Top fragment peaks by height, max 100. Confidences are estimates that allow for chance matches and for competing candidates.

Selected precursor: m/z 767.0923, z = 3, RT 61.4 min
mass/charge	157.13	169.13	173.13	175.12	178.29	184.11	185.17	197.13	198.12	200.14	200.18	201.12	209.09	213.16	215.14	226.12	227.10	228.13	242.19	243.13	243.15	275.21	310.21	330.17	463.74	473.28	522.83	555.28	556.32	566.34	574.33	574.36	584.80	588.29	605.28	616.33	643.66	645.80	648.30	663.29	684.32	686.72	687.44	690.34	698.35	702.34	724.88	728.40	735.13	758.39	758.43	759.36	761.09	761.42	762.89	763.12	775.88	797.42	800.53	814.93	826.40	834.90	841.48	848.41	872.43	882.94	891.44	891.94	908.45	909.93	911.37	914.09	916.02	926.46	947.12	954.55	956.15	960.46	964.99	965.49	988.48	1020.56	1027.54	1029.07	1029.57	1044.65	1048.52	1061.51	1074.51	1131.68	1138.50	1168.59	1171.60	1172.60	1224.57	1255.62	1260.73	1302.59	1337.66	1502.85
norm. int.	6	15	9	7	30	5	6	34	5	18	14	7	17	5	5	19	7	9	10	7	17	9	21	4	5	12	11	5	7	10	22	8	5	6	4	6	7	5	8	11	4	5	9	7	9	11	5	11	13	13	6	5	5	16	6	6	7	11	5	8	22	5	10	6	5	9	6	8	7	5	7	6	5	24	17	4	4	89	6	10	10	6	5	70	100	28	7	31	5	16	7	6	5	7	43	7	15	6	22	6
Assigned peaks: 1029.57 [y19++ isotope], 1029.07 [y19++], 1044.65 [y9], 926.46 [b9], 226.12 [b2-NH3], 243.15 [b2], 1131.68 [y10], 761.42 [precursor-NH3+++], 1260.73 [y11], 522.83 [y9++], 797.42 [b8], 566.34 [y10++], 698.35 [b7], 275.21 [y2], 228.13 [int. GAV], 687.44 [y6], 574.36 [y5], 1255.62 [b12], 908.45 [b9-H2O], 1502.85 [y13], 1168.59 [b11], 761.09 [precursor-H2O+++], 584.80 [b11++], 463.74 [b9++], 916.02 [y17++], 800.53 [y7], 555.28 [int. PETGAV], 330.17 [int. LES]
Rank 1: NKPETGAVELESPFILLADKK (very strong)
Monoisotopic mass: 2298.2471 Da
Precursor mass error: +3.5 ppm
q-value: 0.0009
Species: Escherichia coli
Order not fixed by the main ion series: N1-K2, P3-E4, T5-A7, P13-F14, L17-D19

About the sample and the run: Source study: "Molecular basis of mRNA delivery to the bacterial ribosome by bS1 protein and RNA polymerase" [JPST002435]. The sample was taken from Escherichia coli. Enzyme: trypsin. MS/MS on Orbitrap Fusion Lumos, fragmentation by HCD.